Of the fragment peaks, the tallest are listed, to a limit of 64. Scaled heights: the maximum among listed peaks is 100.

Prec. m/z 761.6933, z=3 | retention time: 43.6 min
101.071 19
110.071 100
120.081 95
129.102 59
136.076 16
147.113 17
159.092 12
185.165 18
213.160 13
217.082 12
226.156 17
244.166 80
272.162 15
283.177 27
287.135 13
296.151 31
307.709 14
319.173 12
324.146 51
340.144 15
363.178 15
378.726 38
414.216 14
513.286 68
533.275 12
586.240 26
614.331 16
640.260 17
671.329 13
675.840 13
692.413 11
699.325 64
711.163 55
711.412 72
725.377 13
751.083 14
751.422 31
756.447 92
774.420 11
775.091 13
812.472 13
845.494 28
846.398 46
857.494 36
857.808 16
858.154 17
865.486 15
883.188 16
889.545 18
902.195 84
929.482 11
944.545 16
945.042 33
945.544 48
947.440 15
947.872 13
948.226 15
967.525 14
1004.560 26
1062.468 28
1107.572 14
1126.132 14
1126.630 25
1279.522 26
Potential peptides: {"HWFDIFTDNCFTPGKMVPK": "very strong"}
Modified residues: none; Elemental formula: C107H151N25O27S2; Theoretical neutral mass: 2282.0653 Da; Mass error: -3.1 ppm; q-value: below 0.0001; Neutral mass: 2282.058 Da; Stretches of unproven order: H1-W2, F3-D4, P13-V17
Annotated peaks: imm(H) (110.071), imm(F) (120.081), y1-H2O+ (129.102), y1+ (147.113), imm(W) (159.092), int(TD) (217.082), y2-H2O+ (226.156), y2+ (244.166), int(PGK) (283.177), a2+ (296.151), b2+ (324.146), y7++ (378.726), int(PGKM) (414.216), int(PGKMV) (513.286), b4+ (586.240), b10++ (640.260), a5+ (671.329), b5+ (699.325), y7+ (756.447), b6+ (846.398), y8+ (857.494), b7+ (947.440), y9+ (1004.560), b8+ (1062.468), y10+ (1107.572), b10+ (1279.522)

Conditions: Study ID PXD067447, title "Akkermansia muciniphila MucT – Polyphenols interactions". The sample was taken from Akkermansia muciniphila ATCC BAA-835. Sample details: strain: MucT (ATCC BAA-835); material: cells; medium: basal medium; treatment: vehicle control; time: 21 h. Protease: trypsin. The peptide ions were fragmented by HCD; the mass spectrometer was Orbitrap Exploris 480.